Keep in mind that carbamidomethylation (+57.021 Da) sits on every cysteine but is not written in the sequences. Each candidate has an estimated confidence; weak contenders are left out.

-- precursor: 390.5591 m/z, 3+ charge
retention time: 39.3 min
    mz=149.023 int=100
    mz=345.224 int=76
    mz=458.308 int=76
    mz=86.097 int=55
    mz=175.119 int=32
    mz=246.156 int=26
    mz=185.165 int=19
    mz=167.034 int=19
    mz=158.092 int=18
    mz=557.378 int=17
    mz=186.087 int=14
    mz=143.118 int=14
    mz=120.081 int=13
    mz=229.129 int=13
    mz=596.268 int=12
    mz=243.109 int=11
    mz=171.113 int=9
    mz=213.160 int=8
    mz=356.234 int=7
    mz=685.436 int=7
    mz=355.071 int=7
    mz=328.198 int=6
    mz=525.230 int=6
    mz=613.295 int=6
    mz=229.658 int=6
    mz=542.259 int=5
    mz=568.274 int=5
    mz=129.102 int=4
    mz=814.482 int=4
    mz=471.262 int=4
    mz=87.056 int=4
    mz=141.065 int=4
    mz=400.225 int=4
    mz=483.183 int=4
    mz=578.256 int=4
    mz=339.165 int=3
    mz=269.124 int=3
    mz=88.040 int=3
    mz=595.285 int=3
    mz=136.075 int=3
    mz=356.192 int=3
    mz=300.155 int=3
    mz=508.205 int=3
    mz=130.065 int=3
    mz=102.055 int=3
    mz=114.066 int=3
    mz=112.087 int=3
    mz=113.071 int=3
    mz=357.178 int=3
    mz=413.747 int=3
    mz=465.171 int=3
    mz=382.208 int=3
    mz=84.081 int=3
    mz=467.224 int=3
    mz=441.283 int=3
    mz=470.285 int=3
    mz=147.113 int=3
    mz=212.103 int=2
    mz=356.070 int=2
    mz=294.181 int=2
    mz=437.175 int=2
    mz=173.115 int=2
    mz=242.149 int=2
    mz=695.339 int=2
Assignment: NAGLEGAVIVAR (99%)
Modifications: none
Chemical formula: C50H88N16O16
Calculated monoisotopic mass: 1168.6564 Da
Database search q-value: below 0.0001
Protein: Chaperonin GroEL 1 (groEL1, Q0RRL9)
Residues: 455-466
Fragment assignments: 175.12 y1, 246.16 y2, 345.22 y3, 173.12 y3^2+, 458.31 y4, 229.66 y4^2+, 557.38 y5, 685.44 y7, 814.48 y8, 186.09 b2, 243.11 b3, 356.19 b4, 542.26 b6, 613.30 b7, 229.13 y2-NH3, 328.20 y3-NH3, 441.28 y4-NH3, 339.17 b4-NH3, 467.22 b5-H2O, 525.23 b6-NH3, 595.29 b7-H2O, 596.27 b7-NH3, 695.34 b8-NH3, 87.06 a1, 158.09 a2, 143.12 int GL-CO, 171.11 int GL, 185.17 int VI-CO, 213.16 int VI, 242.15 int AGL, 300.16 int GLE, 357.18 int GLEG, 86.10 immonium L/I, 102.06 immonium E, 112.09 immonium R-NH3

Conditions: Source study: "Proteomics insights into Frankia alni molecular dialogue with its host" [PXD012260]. The biological material was derived from Frankia alni ACN14a. Sample details: strain: ACN14a. Enzyme: trypsin. Recorded on Q Exactive.